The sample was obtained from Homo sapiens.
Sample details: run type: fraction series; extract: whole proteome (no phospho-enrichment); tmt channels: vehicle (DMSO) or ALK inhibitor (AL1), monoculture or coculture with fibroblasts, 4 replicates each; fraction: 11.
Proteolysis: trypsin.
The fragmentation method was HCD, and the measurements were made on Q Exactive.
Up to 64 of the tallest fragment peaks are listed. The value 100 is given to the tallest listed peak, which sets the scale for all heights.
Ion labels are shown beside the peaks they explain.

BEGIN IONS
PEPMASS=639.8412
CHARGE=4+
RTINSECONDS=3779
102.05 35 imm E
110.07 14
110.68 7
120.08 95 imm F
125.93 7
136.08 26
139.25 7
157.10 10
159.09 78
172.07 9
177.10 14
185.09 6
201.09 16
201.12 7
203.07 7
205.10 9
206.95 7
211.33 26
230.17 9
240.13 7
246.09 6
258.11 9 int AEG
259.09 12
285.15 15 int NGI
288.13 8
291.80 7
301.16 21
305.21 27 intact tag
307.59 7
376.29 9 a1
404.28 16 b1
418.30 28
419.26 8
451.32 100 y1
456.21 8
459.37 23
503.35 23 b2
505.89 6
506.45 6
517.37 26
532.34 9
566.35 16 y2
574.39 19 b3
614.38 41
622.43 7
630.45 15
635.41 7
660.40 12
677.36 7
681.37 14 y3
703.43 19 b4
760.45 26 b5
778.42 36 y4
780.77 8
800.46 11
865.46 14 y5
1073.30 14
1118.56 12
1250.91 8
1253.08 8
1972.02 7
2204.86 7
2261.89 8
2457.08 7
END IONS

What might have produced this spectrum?
[TMTpro]-VVAEGFDSANGINISPDDK[TMTpro] (confident)